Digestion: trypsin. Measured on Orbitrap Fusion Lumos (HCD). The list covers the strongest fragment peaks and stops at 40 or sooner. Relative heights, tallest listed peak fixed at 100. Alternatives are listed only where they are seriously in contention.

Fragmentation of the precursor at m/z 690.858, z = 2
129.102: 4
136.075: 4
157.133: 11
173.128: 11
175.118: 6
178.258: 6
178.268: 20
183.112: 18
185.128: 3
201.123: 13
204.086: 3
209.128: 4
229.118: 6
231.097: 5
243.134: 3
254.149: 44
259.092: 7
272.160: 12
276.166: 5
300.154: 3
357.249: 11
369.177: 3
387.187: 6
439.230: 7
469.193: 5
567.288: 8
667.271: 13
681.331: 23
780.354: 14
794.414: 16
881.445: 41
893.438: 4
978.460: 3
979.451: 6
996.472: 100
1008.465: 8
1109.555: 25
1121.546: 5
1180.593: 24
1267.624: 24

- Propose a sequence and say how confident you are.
  ISAIDSLNQYTR
Confidence: confident

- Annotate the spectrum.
    996.472 y8
  254.149 b3-H2O
  881.445 y7
  1109.555 y9
  1267.624 y11
  1180.593 y10
  681.331 y5
  183.112 b2-H2O
  794.414 y6
  201.123 b2
  272.160 b3
  157.133 AI-CO internal
  173.128 a2
  567.288 y4
  439.230 y3
  387.187 SAID internal
  229.118 ID internal
  979.451 y8-NH3
  175.118 y1
  276.166 y2
  136.075 Imm-Y
  978.460 y8-H2O
  185.128 AI internal
  300.154 AID internal

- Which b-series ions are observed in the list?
  b2 and b3.

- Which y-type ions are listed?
  y1, y2, y3, y4, y5, y6, y7, y8, y9, y10 and y11.

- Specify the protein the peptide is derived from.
  Kynurenine--oxoglutarate transaminase 3 (KYAT3, A0A096NBE6, Papio anubis), residues 88 to 99.

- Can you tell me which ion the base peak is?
  m/z 996.472 = y8; the last 8 residues (DSLNQYTR), charge 1+.